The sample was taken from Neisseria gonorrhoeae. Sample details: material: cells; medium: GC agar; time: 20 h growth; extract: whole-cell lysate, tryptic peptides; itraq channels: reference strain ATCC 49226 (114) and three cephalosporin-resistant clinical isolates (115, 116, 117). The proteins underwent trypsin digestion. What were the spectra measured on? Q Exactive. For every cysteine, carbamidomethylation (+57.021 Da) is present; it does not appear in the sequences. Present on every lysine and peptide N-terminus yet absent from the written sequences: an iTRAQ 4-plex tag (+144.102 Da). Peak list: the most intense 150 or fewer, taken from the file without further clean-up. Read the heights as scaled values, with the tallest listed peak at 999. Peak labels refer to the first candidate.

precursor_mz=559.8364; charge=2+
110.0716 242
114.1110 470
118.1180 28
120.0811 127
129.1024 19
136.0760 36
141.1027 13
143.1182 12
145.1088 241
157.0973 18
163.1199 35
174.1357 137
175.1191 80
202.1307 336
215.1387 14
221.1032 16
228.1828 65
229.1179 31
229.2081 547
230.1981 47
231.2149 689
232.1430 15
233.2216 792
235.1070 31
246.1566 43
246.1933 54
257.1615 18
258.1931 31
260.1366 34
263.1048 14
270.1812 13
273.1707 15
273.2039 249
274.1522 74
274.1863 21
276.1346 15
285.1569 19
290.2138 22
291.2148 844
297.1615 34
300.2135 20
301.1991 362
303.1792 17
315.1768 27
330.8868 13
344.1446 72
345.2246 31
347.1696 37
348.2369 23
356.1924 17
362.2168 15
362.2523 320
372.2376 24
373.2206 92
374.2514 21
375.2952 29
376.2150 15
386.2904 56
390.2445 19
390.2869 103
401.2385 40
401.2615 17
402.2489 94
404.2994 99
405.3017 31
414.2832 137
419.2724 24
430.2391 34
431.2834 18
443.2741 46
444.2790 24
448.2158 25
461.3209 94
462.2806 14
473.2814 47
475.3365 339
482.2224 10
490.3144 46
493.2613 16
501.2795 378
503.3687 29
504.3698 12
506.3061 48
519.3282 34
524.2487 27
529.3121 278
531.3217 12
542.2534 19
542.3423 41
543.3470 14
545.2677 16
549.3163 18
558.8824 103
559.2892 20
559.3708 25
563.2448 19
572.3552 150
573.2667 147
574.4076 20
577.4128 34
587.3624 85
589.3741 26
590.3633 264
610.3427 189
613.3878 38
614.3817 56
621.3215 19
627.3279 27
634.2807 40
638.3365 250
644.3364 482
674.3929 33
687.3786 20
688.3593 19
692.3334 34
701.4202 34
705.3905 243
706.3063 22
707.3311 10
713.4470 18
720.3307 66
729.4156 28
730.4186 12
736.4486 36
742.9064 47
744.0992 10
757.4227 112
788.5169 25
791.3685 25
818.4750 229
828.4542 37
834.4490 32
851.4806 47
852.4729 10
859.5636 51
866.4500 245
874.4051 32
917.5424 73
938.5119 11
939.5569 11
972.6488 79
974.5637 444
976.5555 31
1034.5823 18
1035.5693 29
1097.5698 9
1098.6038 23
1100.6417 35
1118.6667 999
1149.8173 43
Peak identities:
291.2148  y1
362.2523  y2
475.3365  y3
590.3633  y4
705.3905  y5
818.4750  y6
917.5424  y7
202.1307  b1
301.1991  b2
414.2832  b3
529.3121  b4
644.3364  b5
757.4227  b6
828.4542  b7
274.1863  y1-NH3
345.2246  y2-NH3
572.3552  y4-H2O
687.3786  y5-H2O
688.3593  y5-NH3
174.1357  a1
273.2039  a2
386.2904  a3
1118.6667  precursor
344.1446  int LN(deam)D
145.1088  tag ion
114.1110  reporter
Leading candidate: GVLN(deam)DLAK
Conf.: 0.99
Modified residues: deamidation on N4; Molecular formula: C44[13C]6H87N11[15N]2O15; Calculated monoisotopic mass: 1117.6587 Da; Precursor error: -0.4 ppm; Backbone bonds with an ion: 7 of 7; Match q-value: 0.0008; Order not fixed by the main ion series: none